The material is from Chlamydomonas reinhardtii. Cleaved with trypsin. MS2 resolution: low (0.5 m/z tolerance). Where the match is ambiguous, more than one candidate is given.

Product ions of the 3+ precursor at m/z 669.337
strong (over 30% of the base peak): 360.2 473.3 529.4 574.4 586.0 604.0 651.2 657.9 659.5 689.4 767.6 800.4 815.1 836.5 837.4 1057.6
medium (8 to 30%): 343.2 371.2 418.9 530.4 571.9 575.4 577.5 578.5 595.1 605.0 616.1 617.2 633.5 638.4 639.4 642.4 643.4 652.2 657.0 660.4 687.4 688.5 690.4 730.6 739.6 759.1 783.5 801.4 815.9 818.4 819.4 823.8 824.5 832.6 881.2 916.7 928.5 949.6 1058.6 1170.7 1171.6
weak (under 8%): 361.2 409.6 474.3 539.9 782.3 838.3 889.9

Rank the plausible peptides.
1. INDWSAIQELFDTLNAR - 99%

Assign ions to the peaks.
| m/z | ion |
|---|---|
| 360.2 | y3 |
| 473.3 | y4 |
| 574.4 | y5 |
| 689.4 | y6 |
| 836.5 | y7 |
| 418.9 | y7^2 |
| 949.6 | y8 |
| 539.9 | y9^2 |
| 604.0 | y10^2 |
| 739.6 | y13^2 |
| 832.6 | y14^2 |
| 889.9 | y15^2 |
| 343.2 | b3 |
| 687.4 | b6 |
| 800.4 | b7 |
| 928.5 | b8 |
| 1057.6 | b9 |
| 1170.7 | b10 |
| 586.0 | b10^2 |
| 659.5 | b11^2 |
| 767.6 | b13^2 |
| 916.7 | b16^2 |
| 818.4 | y7-18 |
| 782.3 | b7-18 |
| 815.1 | b14-18^2 |
| 529.4 | b9^2 or b4 |
| 881.2 | b15^2 or y15-18^2 |
| 361.2 | y3 iso1 |
| 474.3 | y4 iso1 |
| 575.4 | y5 iso1 |
| 688.5 | b6 iso1 |
| 690.4 | y6 iso1 |
| 801.4 | b7 iso1 |
| 837.4 | y7 iso1 |
| 1058.6 | b9 iso1 |
| 1171.6 | b10 iso1 |